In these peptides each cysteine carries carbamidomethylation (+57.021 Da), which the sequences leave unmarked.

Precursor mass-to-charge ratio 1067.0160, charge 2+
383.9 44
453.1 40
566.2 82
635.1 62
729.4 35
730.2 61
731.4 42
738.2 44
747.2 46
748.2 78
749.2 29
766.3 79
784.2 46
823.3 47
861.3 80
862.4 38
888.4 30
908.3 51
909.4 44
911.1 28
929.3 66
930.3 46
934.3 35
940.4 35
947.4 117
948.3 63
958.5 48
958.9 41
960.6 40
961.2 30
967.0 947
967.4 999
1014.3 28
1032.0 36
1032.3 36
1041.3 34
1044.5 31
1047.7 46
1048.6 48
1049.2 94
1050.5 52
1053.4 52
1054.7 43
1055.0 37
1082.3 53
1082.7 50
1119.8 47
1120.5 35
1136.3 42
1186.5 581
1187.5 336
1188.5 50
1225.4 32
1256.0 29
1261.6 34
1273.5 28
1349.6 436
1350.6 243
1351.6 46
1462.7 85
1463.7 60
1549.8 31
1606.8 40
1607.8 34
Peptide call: EAPGGDGSIYPEVMNALTGVR
Probability: 99%
PTMs: none
Molecular formula: C91H145N25O32S
Calculated monoisotopic mass: 2132.0208 Da
Precursor mass error: -1.6 ppm
Neutral mass: 2132.017 Da
Order taken from the database: E1-A2, P3-D6, N15-R21
Peak identities: {"566.2": "b7-18", "730.2": "y7", "766.3": "b9-18", "784.2": "b9", "861.3": "y8", "862.4": "y8 M+1", "929.3": "b10-18", "930.3": "b10-18 M+1", "947.4": "b10", "948.3": "b10 M+1", "960.6": "y9", "967.4": "y19^2", "1044.5": "b11", "1186.5": "y11", "1187.5": "y11 M+1", "1349.6": "y12", "1350.6": "y12 M+1", "1462.7": "y13", "1463.7": "y13 M+1", "1549.8": "y14", "1606.8": "y15", "1607.8": "y15 M+1"}

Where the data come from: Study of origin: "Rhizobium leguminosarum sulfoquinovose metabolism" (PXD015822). Species: Rhizobium cf. leguminosarum. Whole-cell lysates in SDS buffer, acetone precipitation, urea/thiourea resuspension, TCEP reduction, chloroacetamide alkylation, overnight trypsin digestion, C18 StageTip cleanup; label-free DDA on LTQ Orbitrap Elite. The sample: material: whole cell lysate; treatment: sulfoquinovose. Digestion of the proteins employed trypsin. Fragmentation: CID; instrument: LTQ Orbitrap Elite. Fragment masses are of low resolution, good to about 0.5 m/z.